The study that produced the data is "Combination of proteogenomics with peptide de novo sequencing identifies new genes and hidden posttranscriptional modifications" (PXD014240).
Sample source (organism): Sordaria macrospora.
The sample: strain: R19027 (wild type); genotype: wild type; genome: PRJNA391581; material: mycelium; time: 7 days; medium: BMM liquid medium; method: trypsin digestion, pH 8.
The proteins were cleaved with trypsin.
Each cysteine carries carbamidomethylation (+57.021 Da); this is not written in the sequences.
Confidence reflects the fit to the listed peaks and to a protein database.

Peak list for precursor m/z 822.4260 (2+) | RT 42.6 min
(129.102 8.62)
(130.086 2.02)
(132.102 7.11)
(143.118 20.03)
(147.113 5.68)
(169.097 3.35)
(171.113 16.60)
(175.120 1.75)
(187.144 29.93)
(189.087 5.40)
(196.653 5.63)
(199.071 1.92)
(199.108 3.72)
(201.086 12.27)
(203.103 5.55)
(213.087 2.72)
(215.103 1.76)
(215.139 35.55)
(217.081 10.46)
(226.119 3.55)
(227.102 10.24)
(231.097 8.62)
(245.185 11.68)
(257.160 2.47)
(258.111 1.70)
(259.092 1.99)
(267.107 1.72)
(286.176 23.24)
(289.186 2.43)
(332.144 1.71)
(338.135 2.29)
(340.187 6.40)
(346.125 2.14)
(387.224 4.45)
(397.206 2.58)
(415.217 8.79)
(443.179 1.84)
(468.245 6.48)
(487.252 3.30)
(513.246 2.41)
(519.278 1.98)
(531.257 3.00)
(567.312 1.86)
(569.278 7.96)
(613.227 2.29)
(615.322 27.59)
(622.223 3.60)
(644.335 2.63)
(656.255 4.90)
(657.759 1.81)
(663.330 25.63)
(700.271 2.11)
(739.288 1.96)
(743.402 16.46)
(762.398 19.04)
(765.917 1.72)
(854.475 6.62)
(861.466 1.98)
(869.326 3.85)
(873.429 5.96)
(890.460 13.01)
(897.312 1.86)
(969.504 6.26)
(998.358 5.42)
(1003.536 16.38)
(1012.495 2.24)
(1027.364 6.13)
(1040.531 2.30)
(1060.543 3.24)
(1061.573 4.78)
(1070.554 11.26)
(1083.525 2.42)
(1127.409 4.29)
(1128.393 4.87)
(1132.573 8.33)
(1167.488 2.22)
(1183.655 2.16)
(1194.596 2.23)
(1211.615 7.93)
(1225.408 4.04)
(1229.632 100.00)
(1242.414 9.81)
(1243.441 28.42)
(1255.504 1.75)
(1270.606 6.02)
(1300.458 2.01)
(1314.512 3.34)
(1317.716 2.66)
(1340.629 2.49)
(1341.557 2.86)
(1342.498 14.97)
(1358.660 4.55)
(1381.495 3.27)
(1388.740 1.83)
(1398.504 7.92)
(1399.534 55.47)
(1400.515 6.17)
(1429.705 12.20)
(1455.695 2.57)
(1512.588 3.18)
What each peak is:
129.102,y1-H2O
130.086,y1-NH3
147.113,y1
187.144,a2
189.087,internal ST
199.108,internal EP-CO
201.086,internal AE
203.103,internal TE-CO
213.087,internal TE-H2O
215.139,b2
227.102,internal EP
231.097,internal TE
286.176,b3
289.186,y3
340.187,internal PEL
387.224,a4
397.206,b4-H2O
415.217,b4
468.245,internal PELQ
519.278,y5
567.312,internal PELQV
615.322,y12++
663.330,y7
762.398,y8
873.429,y9-NH3
890.460,y9
1003.536,y10
1132.573,y11
1211.615,y12-H2O
1229.632,y12
1429.705,y14
Best hit: TLAEPELQVGSTEAAK (confident)
Formula: C70H118N18O27 | Calculated mass: 1642.8414 Da | Mass error: -2.4 ppm | Bond coverage: 11 of 15 | Protein: TUG ubiquitin-like domain-containing protein (SMACR_04581, A0A8S9A758) | Measured neutral mass: 1642.837 Da | Cleavage: one end was not made by the enzyme | Residues whose order the peaks leave open: T1-L2, G10-S11, T12-E13